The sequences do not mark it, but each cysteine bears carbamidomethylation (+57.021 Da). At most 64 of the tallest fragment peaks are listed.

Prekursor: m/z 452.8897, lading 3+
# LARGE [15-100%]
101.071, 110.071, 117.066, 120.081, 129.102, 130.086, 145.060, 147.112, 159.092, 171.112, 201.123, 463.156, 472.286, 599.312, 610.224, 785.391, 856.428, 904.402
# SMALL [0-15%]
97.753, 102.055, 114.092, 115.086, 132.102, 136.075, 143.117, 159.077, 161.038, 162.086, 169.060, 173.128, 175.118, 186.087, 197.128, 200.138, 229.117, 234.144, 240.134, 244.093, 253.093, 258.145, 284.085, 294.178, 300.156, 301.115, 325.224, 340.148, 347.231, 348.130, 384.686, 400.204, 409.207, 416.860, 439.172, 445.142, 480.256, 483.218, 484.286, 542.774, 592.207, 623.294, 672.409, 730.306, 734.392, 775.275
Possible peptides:
1. SGQDLAWDHLSK (very high)
Chemical formula: C59H89N17O20
Precursor error: +0.2 ppm
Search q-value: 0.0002
From protein: DUF6298 domain-containing protein (Fjoh_4090, A5FCG5)
Position in protein: 702-713
Measured neutral mass: 1355.647 Da
Order taken from the database: S1-G2, D4-L5
Fragment matches:
- immonium Q, 101.071
- immonium H, 110.071
- a2, 117.066
- y1-H2O, 129.102
- y1-NH3, 130.086
- b2, 145.060
- y1, 147.112
- immonium W, 159.092
- y2, 234.144
- y5 2+, 300.156
- internal GQD, 301.115
- y3, 347.231
- y6-NH3 2+, 384.686
- internal WDH, 439.172
- b5-H2O, 483.218
- y4, 484.286
- y9 2+, 542.774
- y5, 599.312
- y6, 785.391
- y7, 856.428

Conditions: Source species: Flavobacterium johnsoniae. Proteins were proteolysed with trypsin. Data were collected on Q Exactive Plus. The software merged each recognised isotope cluster into one peak at charge 1.